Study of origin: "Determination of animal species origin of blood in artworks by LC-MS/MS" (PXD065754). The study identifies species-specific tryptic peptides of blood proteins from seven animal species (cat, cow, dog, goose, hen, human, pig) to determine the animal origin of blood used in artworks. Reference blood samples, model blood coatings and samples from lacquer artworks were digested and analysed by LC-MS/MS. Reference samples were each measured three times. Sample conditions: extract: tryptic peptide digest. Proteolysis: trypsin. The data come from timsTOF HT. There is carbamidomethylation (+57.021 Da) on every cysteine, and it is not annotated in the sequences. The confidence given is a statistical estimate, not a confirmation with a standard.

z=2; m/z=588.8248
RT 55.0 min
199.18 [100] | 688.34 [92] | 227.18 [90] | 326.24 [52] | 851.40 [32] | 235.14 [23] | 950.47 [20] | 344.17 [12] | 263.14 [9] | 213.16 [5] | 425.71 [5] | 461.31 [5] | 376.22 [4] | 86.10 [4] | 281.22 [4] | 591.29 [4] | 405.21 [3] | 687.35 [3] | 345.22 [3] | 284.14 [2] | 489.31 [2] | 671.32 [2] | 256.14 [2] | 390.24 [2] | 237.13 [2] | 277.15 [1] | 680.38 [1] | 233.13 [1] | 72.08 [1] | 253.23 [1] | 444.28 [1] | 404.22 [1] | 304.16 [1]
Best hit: unassigned
Precursor neutral mass: 1175.635 Da